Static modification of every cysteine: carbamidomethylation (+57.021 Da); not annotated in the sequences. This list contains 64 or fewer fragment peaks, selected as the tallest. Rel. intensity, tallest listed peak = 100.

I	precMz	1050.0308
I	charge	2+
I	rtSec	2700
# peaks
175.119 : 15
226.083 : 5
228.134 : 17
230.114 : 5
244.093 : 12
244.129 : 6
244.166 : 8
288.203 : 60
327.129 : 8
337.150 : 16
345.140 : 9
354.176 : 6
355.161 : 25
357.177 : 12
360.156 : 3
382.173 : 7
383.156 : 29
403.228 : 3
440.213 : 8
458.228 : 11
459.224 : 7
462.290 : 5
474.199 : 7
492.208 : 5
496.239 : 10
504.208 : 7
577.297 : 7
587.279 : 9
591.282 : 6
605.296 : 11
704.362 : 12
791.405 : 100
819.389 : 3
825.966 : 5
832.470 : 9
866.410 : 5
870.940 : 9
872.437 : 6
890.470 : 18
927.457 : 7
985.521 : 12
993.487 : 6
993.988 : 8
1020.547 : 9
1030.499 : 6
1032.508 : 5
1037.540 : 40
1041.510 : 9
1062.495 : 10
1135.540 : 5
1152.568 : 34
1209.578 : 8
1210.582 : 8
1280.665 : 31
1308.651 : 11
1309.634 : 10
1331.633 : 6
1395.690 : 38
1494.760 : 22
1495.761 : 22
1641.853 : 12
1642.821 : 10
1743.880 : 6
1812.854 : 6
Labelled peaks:
- y1, 175.119
- NE-H2O internal, 226.083
- b2, 228.134
- NE internal, 244.093
- DK internal, 244.129
- y2, 288.203
- NET-H2O internal, 327.129
- NET internal, 345.140
- b3, 357.177
- y3, 403.228
- b4-H2O, 440.213
- b4, 458.228
- DFVP internal, 459.224
- NETF internal, 492.208
- PYQD internal, 504.208
- a5, 577.297
- b5-H2O, 587.279
- b5, 605.296
- b6, 704.362
- y6, 791.405
- b7, 819.389
- y7, 890.470
- y15-H2O++, 927.457
- y16++, 993.487
- y16++ 13C, 993.988
- y8, 1037.540
- precursor-NH3++, 1041.510
- y9-NH3, 1135.540
- y9, 1152.568
- b10, 1209.578
- b10 13C, 1210.582
- y10, 1280.665
- b11, 1308.651
- y11, 1395.690
- y12, 1494.760
- y12 13C, 1495.761
Possible peptides:
1. INETFVDKDFVPYQDIR 99%
Modifications: none
Calculated monoisotopic mass: 2098.0371 Da
Intensity explained: 70%
Backbone bonds with an ion: 14 of 16
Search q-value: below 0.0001
Protein match: Peptidyl-prolyl cis-trans isomerase-like 4 (PPIL4, Q8WUA2)
Residues: 139-155
Species: Homo sapiens
Precursor neutral mass: 2098.047 Da
Order taken from the database: P12-Q14

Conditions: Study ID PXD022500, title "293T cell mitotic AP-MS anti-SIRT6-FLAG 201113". The material is from Homo sapiens. Paclitaxel-arrested 293T cells lysed, anti-FLAG immunoprecipitation, SDS-PAGE, in-gel tryptic digestion; nano-LC C18 120 min gradient, Q Exactive HF-X DDA, ion trap CID MS/MS; Sequest HT/Proteome Discoverer and SAINT scoring. The protein sample was treated with trypsin for digestion. Precursor fragmentation: HCD.